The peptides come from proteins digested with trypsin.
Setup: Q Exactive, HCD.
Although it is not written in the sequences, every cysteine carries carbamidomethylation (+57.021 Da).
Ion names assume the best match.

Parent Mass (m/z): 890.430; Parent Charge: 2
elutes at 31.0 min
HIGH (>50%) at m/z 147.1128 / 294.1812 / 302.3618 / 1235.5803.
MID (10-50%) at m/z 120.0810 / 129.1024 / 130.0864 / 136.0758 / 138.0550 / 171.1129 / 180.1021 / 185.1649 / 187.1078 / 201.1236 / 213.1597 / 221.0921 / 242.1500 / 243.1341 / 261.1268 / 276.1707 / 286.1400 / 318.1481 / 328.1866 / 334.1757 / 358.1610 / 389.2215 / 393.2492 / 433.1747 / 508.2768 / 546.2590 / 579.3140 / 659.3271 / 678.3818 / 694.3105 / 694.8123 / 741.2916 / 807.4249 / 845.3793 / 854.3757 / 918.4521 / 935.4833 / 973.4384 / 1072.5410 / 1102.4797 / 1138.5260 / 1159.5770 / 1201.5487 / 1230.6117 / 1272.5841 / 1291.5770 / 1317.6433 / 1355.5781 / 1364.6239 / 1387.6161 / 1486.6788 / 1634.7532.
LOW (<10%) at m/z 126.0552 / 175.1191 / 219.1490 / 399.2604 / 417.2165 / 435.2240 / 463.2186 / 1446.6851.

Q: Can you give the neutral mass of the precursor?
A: Subtract 1.00728 from the m/z and multiply the result by 2: 1778.845 Da.

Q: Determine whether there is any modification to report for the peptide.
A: No, nothing to report.

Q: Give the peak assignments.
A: 120.0810 (immonium F), 129.1024 (y_1-H2O), 130.0864 (y_1-NH3), 136.0758 (immonium Y), 147.1128 (y_1), 171.1129 (int GL), 221.0921 (b_2), 243.1341 (int LE), 276.1707 (y_2-H2O), 286.1400 (int VAD), 294.1812 (y_2), 334.1757 (b_3), 393.2492 (y_3), 435.2240 (a_4), 463.2186 (b_4), 508.2768 (y_4), 579.3140 (y_5), 659.3271 (y_12(2+)), 678.3818 (y_6), 694.3105 (b_13(2+)), 694.8123 (b_13(2+) M+1), 807.4249 (y_7), 845.3793 (b_8), 918.4521 (y_8-NH3), 935.4833 (y_8), 973.4384 (b_9), 1072.5410 (y_9), 1102.4797 (b_10), 1159.5770 (y_10), 1201.5487 (b_11), 1230.6117 (y_11), 1272.5841 (b_12), 1317.6433 (y_12), 1387.6161 (b_13), 1446.6851 (y_13), 1486.6788 (b_14)

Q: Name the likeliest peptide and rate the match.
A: YGLESASHQEVADVFK, high
Probably co-isolated: VLDVGCGGGILCESM(ox)AK [z=2] - 213.1597 (b_2), 328.1866 (b_3), 741.2916 (y_6), 854.3757 (y_7), 1138.5260 (y_11), 1355.5781 (y_13)